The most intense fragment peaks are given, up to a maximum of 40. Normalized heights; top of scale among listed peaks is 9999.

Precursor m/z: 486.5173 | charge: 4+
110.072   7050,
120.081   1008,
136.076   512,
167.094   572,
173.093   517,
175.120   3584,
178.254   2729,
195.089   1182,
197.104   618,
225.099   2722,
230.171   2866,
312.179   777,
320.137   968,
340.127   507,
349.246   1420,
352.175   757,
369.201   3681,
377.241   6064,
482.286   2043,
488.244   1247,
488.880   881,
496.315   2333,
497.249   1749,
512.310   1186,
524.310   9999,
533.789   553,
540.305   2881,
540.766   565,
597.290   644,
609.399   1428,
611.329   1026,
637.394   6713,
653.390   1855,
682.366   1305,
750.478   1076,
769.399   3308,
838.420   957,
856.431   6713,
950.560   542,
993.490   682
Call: [TMT6plex]-FFLIP[Oxidation]SHSSAEIGHR
Confidence in the match: fairly confident, 90%
Modified residues: a TMT 6/10/11-plex tag on the N-terminus and oxidation on P5 | Formula: C86[13C]4H136N23[15N]O24 | Calculated monoisotopic mass: 1942.0264 Da | Precursor mass error: +7.0 ppm | Share of listed intensity explained: 86% | Bonds covered: 14 of 14 | Protein match: Nicotinate-nucleotide--dimethylbenzimidazole phosphoribosyltransferase (cobT, B8G2F3) | Position in protein: 301-315 | Organism: Desulfitobacterium hafniense | Stretches of unproven order: none
What each peak is:
110.072   7050 imm. H,
120.081   1008 imm. F,
136.076   512 n/a,
167.094   572 int GH-CO,
173.093   517 n/a,
175.120   3584 y1,
178.254   2729 n/a,
195.089   1182 int GH,
197.104   618 int SH-CO,
225.099   2722 int SH,
230.171   2866 intact tag,
312.179   777 y2,
320.137   968 n/a,
340.127   507 n/a,
349.246   1420 a1,
352.175   757 y3-NH3,
369.201   3681 y3,
377.241   6064 b1,
482.286   2043 y4,
488.244   1247 y9-H2O++,
488.880   881 n/a,
496.315   2333 a2,
497.249   1749 y9++,
512.310   1186 n/a,
524.310   9999 b2,
533.789   553 n/a,
540.305   2881 n/a,
540.766   565 y10++,
597.290   644 y11++,
609.399   1428 a3,
611.329   1026 y5,
637.394   6713 b3,
653.390   1855 n/a,
682.366   1305 y6,
750.478   1076 b4,
769.399   3308 y7,
838.420   957 y8-H2O,
856.431   6713 y8,
950.560   542 b6,
993.490   682 y9

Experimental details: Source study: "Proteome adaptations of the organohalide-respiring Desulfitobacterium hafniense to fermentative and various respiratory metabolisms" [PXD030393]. The sample comes from Desulfitobacterium hafniense DCB-2. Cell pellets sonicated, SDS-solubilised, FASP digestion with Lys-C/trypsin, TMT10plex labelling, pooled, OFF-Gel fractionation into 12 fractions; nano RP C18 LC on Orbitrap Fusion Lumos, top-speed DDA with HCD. Sample conditions: strain: DCB-2; material: cells; extract: OFF-Gel peptide fraction; fraction: 10. Digestion of the proteins employed trypsin. Fragmentation: HCD; instrument: Orbitrap Fusion Lumos.